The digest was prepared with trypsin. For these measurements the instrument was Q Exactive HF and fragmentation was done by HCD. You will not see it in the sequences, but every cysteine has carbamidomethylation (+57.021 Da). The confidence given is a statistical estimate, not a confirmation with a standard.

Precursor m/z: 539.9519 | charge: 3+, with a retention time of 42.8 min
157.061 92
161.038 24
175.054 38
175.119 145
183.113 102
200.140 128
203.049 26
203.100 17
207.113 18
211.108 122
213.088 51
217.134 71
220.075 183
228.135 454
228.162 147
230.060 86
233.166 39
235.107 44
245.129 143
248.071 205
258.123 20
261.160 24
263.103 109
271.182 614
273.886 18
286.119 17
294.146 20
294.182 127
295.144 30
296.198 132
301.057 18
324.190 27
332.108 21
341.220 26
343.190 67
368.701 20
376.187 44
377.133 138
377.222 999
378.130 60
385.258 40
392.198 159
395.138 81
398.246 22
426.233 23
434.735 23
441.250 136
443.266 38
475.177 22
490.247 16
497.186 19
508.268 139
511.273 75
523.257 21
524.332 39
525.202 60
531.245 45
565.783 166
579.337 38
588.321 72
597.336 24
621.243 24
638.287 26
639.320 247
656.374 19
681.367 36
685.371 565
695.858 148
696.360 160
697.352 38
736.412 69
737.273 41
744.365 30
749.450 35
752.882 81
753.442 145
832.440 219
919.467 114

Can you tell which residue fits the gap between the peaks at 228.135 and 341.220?
The step is 113.085; leucine or isoleucine (L/I) has residue mass 113.084 and matches it.

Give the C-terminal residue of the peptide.
Arginine, R.

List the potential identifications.
LNIFDFDPDPLRR [0.99]

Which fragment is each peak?
y1 175.119, y4(2+) 271.182, y6 753.442, y6(2+) 377.222, y7(2+) 434.735, y8(2+) 508.268, y9(2+) 565.783, y10(2+) 639.320, y11(2+) 695.858, y12(2+) 752.882, b2 228.135, b3 341.220, y4-NH3 524.332, y6-NH3 736.412, y12-NH3(2+) 744.365, b2-NH3 211.108, b3-NH3 324.190, a2 200.140, internal DP 213.088, internal IF-CO 233.166, internal FD-CO 235.107, internal IF 261.160, internal FD 263.103, internal IFD 376.187, internal DFD 378.130, internal IFDF 523.257, internal FDFD 525.202, y11(2+) isotope 696.360